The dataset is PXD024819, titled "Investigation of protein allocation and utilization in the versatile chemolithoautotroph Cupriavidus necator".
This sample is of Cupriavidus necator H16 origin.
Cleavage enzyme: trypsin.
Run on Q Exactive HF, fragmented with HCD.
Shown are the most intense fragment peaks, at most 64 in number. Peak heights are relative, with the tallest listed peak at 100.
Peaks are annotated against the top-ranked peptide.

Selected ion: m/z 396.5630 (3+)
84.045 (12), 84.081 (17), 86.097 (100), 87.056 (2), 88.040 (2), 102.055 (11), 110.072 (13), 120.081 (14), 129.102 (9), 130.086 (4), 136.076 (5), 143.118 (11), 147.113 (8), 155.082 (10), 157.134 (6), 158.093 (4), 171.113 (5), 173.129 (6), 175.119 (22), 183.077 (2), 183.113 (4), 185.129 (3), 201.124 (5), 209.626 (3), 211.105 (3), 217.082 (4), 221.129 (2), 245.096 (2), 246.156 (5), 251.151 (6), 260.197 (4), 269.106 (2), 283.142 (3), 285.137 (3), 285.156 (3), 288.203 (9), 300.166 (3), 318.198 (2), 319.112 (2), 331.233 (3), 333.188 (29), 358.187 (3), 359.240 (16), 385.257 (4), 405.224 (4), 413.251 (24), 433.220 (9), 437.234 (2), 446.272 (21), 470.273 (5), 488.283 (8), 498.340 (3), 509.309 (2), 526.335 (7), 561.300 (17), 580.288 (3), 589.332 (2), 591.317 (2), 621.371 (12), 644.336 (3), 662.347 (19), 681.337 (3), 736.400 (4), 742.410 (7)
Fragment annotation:
mz,ion
175.119,y1
246.156,y2
333.188,y3
446.272,y4
561.300,y5
662.347,y6
300.166,b3
413.251,b4
526.335,b5
742.410,b7
158.093,y1-17
644.336,y6-18
283.142,b3-17
509.309,b5-17
385.257,a4
498.340,a5
173.129,int(LS-28)
183.113,int(LS-18)
201.124,int(LS)
217.082,int(TD)
285.156,int(GNL)
84.081,imm K-17
86.097,imm L/I
87.056,imm N
88.040,imm D
First choice: KGNLLTDLSAR
Posterior probability: 99%
Modifications: none
Calculated monoisotopic mass: 1186.6670 Da
Error: +0.2 ppm
Matched intensity: 58%
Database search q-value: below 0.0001
Observed mass: 1186.667 Da
Probable second peptide in the scan: EALHFTEALR/3 at m/z 396.21, with y2 288.203, y3 359.240, y4 488.283, y5 589.332, y6 736.400